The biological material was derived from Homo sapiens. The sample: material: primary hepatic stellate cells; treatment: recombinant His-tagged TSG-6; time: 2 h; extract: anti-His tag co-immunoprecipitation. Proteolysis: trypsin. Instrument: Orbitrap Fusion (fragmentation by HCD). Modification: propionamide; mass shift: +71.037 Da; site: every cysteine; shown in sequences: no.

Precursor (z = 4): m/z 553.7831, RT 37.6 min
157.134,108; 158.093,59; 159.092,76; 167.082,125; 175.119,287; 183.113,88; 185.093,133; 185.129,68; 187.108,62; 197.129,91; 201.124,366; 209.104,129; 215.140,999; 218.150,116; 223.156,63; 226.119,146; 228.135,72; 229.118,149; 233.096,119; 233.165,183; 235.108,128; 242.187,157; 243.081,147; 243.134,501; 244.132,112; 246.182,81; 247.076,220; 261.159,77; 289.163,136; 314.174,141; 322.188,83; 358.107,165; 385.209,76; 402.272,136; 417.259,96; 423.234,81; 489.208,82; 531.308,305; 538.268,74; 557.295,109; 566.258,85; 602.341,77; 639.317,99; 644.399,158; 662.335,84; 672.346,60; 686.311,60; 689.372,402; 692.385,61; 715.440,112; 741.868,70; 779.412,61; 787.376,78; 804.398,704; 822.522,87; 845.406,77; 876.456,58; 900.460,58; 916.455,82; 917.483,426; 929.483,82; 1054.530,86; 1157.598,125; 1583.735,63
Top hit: LEMDLKDLEAHIDSANKNR
Estimated confidence: secure
Other possibilities: none
Modified residues: none; Calculated mass: 2211.0954 Da; Error: +3.6 ppm; Explained intensity: 62%; Bond coverage: 13 of 18; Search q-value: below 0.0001; Species: Homo sapiens; Neutral mass: 2211.103 Da
Peaks accounted for:
158.093  y1-NH3
175.119  y1
201.124  internal DL-CO
209.104  internal AH
215.140  a2
229.118  internal DL
242.187  internal LK
243.134  b2
244.132  internal KD
247.076  internal MD
289.163  y2
314.174  internal LEA
322.188  internal AHI
417.259  y3
489.208  b4
531.308  y4
602.341  y5
639.317  b11-H2O++
672.346  y6-NH3
689.372  y6
741.868  y13++
787.376  y7-NH3
804.398  y7
845.406  b7
900.460  y8-NH3
917.483  y8
1054.530  y9